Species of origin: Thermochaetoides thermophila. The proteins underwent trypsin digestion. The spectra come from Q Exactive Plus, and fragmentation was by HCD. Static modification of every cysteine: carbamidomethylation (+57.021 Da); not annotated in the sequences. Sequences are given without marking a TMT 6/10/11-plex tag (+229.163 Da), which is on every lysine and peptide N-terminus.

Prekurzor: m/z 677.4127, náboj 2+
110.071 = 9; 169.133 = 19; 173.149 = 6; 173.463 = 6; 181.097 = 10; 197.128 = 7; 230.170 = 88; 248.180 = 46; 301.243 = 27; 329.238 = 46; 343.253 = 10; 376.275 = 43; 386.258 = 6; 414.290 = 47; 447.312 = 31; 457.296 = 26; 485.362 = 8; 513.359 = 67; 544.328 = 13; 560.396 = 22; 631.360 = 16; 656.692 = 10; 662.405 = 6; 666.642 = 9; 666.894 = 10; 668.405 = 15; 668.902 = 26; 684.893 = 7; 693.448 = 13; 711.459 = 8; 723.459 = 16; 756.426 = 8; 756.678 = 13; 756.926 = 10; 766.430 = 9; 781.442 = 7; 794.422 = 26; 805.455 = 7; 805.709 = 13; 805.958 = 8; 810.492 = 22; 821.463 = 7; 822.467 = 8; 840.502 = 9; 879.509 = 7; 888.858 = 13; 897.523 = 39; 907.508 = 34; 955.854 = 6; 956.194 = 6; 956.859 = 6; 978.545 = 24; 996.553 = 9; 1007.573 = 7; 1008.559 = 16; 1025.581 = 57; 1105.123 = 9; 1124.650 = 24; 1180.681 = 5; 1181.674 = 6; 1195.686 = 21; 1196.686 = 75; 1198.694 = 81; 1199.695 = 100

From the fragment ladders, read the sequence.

For the precursor at m/z 677.4127 in charge state 2+, the neutral mass is 1352.811 Da.

Series: y; read from: C-terminus; start: water plus a proton (19.018):
y1 376.275: +357.257 = K(+229.16)
y2 447.312: +71.037 = A
y3 560.396: +113.084 = L/I
y4 723.459: +163.063 = Y
y5 810.492: +87.033 = S
y6 897.523: +87.031 = S
y7 1025.581: +128.058 = Q
From the last y ion to the intact peptide (MH+): 328.24 = V with the terminal +229.16

b series, reading in from the N-terminus, initial value a proton (1.007):
b1 329.238: +328.231 = V with the terminal +229.16
b2 457.296: +128.058 = Q
b3 544.328: +87.032 = S
b4 631.360: +87.032 = S
b5 794.422: +163.062 = Y
b6 907.508: +113.086 = L/I
b7 978.545: +71.037 = A
From the last b ion up to MH+ less water: 357.26 = K(+229.16)

The matched sequence, VQSSYLAK, has a theoretical mass of 1352.807 Da. Telling L from I takes more than these masses.

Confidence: 99%
Identified fragments:
cleaved tag 230.170
a1 301.243
b1 329.238
y1 376.275
y2 447.312
b2 457.296
b3 544.328
y3 560.396
b4 631.360
prec-H2O(2+) 668.405
prec-NH3(2+) 668.902
y4 723.459
a5 766.430
b5 794.422
y5 810.492
y6-H2O 879.509
y6 897.523
b6 907.508
b7 978.545
y7-H2O 1007.573
y7-NH3 1008.559
y7 1025.581